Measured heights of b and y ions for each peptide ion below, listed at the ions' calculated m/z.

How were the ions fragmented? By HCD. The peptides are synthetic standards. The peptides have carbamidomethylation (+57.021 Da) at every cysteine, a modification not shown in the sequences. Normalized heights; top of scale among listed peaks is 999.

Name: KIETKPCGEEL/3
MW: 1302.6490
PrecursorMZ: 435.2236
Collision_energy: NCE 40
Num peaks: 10
132.102 999 y1
242.186 115 b2
300.689 11 b5^2+
349.216 32 b6^2+
371.229 121 b3
429.231 15 b7^2+
457.742 99 b8^2+
472.277 142 b4
522.263 49 b9^2+
600.372 81 b5

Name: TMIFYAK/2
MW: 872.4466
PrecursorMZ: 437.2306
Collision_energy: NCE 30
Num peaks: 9
147.113 169 y1
218.150 363 y2
233.095 363 b2
346.180 39 b3
381.213 500 y3
493.248 7 b4
528.282 572 y4
641.366 999 y5
772.406 180 y6

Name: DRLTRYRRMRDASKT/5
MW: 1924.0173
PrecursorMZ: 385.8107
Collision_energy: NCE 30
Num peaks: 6
120.066 999 y1
374.205 360 y9^3+
385.219 616 b3
406.230 148 y4
507.272 143 b11^3+
559.962 142 b13^3+

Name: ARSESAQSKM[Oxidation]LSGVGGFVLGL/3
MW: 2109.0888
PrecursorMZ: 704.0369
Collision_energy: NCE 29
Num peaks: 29
132.102 365 y1
189.123 646 y2
228.146 55 b2
302.207 420 y3
315.178 26 b3
365.678 15 b7^2+
401.276 42 y4
444.220 112 b4
473.241 12 b9^2+
531.252 81 b5
546.759 22 b10^2+
602.289 187 b6
603.301 111 b11^2+
646.817 56 b12^2+
675.328 135 b13^2+
724.862 270 b14^2+
730.348 436 b7
753.372 95 b15^2+
781.883 883 b16^2+
817.380 140 b8
855.417 999 b17^2+
904.952 840 b18^2+
945.475 59 b9
961.494 110 b19^2+
990.004 54 b20^2+
1092.510 42 b10
1205.594 29 b11
1292.626 17 b12
1448.716 20 b14

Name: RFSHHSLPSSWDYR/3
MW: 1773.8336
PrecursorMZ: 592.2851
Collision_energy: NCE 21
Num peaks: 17
175.119 15 y1
333.167 297 b5^2+
338.182 691 y2
376.683 337 b6^2+
433.225 795 b7^2+
455.706 310 y7^2+
481.751 26 b8^2+
512.248 18 y8^2+
528.268 182 b4
624.294 169 y10^2+
719.337 960 b12^2+
752.359 52 b6
813.353 31 y6
865.443 181 b7
910.405 999 y7
1023.489 110 y8
1110.521 126 y9

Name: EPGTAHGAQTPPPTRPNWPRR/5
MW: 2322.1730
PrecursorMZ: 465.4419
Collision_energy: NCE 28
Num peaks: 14
175.119 109 y1
214.640 47 y3^2+
227.103 66 b2
393.888 45 y9^3+
413.228 60 y6^2+
426.239 438 y10^3+
458.590 999 y11^3+
492.272 204 y12^3+
558.638 68 y14^3+
577.645 176 y15^3+
590.328 278 y9^2+
638.855 452 y10^2+
687.381 282 y11^2+
737.905 49 y12^2+

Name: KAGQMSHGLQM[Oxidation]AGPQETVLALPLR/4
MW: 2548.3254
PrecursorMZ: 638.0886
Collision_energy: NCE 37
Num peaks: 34
175.119 267 y1
193.132 28 y3^2+
200.139 31 b2
249.674 16 y4^2+
346.843 21 b10^3+
370.679 19 b7^2+
385.256 411 y3
395.855 111 b11^3+
399.190 61 b8^2+
419.534 24 b12^3+
438.541 34 b13^3+
455.732 60 b9^2+
498.340 370 y4
516.260 36 b5
519.761 208 b10^2+
556.592 58 b16^3+
569.377 806 y5
593.279 200 b11^2+
603.292 24 b6
628.797 158 b12^2+
657.308 648 b13^2+
682.461 999 y6
705.834 36 b14^2+
740.351 91 b7
769.864 137 b15^2+
781.529 183 y7
834.385 95 b16^2+
884.909 33 b17^2+
910.456 110 b9
934.443 33 b18^2+
1011.620 60 y9
1038.515 55 b10
1256.587 31 b12
1313.609 42 b13

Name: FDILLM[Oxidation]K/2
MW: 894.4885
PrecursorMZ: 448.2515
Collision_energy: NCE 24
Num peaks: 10
147.113 292 y1
263.103 864 b2
294.148 139 y2
317.204 79 y5^2+
376.187 217 b3
407.232 366 y3
489.271 66 b4
520.316 623 y4
633.400 999 y5
748.427 639 y6

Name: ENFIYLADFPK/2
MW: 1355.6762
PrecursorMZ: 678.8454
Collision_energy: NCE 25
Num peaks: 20
147.113 9 y1
244.093 214 b2
244.166 92 y2
391.161 278 b3
391.234 73 y3
427.226 15 y7^2+
483.768 19 y8^2+
504.245 67 b4
506.261 71 y4
557.303 22 y9^2+
577.298 225 y5
614.324 3 y10^2+
667.309 23 b5
690.382 351 y6
780.393 10 b6
851.430 6 b7
853.445 999 y7
966.529 327 y8
1113.598 212 y9
1227.641 3 y10

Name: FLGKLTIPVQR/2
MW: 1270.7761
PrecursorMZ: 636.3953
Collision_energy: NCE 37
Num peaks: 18
175.119 226 y1
261.160 171 b2
303.178 41 y2
318.181 61 b3
402.246 26 y3
446.276 39 b4
477.808 33 y8^2+
499.299 764 y4
506.319 30 y9^2+
559.360 145 b5
562.861 27 y10^2+
612.383 245 y5
660.408 29 b6
713.430 960 y6
826.515 999 y7
954.609 59 y8
1011.631 523 y9
1124.715 14 y10

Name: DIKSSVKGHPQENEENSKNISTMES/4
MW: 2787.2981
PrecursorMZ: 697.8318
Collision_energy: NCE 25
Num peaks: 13
106.050 491 y1
229.118 122 b2
235.092 301 y2
476.764 152 b9^2+
708.010 91 b19^3+
745.705 395 b20^3+
753.350 99 y20^3+
774.716 337 b21^3+
775.384 238 b14^2+
808.398 999 b22^3+
852.078 990 b23^3+
895.092 397 b24^3+
896.927 145 b16^2+

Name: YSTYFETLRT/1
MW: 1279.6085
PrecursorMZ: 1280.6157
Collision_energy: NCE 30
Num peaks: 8
276.167 165 y2
352.150 200 b3
389.251 388 y3
490.298 999 y4
515.214 147 b4
619.341 101 y5
766.409 79 y6
892.372 88 b7